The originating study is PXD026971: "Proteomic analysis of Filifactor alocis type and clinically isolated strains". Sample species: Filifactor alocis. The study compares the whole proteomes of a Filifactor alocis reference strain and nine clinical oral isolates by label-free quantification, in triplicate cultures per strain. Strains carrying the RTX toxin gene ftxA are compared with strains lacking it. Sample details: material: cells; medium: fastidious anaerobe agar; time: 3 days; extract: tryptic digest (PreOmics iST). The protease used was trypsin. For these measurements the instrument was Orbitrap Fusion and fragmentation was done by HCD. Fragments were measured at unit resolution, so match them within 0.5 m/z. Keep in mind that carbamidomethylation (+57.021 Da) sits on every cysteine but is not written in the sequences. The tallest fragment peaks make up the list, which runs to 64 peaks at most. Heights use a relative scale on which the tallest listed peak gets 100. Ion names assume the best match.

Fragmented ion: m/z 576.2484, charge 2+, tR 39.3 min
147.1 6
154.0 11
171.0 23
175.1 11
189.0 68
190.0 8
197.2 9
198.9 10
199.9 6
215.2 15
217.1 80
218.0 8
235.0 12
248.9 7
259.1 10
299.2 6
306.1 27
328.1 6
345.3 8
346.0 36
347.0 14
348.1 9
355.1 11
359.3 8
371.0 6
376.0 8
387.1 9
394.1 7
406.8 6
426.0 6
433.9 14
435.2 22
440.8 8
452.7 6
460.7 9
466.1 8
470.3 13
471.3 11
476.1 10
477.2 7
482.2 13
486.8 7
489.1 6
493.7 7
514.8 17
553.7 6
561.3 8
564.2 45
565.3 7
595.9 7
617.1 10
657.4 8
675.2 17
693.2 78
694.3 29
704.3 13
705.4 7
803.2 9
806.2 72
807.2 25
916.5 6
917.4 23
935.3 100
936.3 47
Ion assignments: y1+ at 175.1, y2+ at 306.1, y3+ at 435.2, y4+ at 564.2, y5+ at 693.2, y6+ at 806.2, y7+ at 935.3, b2+ at 217.1, b3+ at 346.0, y5-H2O+ at 675.2, y7-H2O+ at 917.4, b2-H2O+ at 198.9, b3-H2O+ at 328.1, a2+ at 189.0, y4+ M+1 at 565.3, y5+ M+1 at 694.3, y6+ M+1 at 807.2, y7+ M+1 at 936.3
Matches:
- SEEIEEEMR - 99%
Modifications: none
Elemental formula: C45H74N12O21S
Calculated monoisotopic mass: 1150.4812 Da
Error: +0.9 ppm
Explained intensity: 62%
Cleavages seen: 7 of 8
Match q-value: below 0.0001
Protein: Global transcriptional regulator CodY (codY, D6GRC3)
Protein positions: 160-168
Organism: Filifactor alocis
Measured neutral mass: 1150.482 Da
Order not fixed by the main ion series: S1-E2